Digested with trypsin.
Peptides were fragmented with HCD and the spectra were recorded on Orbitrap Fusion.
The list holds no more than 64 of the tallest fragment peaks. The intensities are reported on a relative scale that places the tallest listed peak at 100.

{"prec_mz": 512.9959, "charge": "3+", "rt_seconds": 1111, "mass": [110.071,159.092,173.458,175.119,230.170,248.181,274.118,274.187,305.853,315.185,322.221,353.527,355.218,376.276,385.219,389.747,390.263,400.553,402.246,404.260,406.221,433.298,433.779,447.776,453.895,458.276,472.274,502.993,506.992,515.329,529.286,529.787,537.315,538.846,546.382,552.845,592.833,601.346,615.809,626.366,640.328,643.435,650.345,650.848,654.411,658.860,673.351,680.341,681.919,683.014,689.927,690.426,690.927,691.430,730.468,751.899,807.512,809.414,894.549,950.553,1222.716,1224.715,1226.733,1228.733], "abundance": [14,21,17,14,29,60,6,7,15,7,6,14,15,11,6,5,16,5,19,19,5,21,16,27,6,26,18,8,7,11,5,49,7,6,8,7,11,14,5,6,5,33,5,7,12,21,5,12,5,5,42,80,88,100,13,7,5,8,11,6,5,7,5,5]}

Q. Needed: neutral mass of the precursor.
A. 1535.966 Da = 3 × (m/z − 1.00728).

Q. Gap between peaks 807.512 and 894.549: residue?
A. The spacing comes out at 87.037. That corresponds to serine (S), residue mass 87.032.

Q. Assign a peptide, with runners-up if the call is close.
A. [TMT6plex]-K[TMT6plex]GYSPLGK[TMT6plex] (prob. 99%)

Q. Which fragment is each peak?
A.
* 376.28 = y1
* 433.30 = y2
* 546.38 = y3
* 643.44 = y4
* 322.22 = y4²⁺
* 730.47 = y5
* 950.55 = y7
* 807.51 = b3
* 404.26 = b3²⁺
* 894.55 = b4
* 447.78 = b4²⁺
* 552.85 = b6²⁺
* 506.99 = prec-H2O³⁺
* 230.17 = tag ion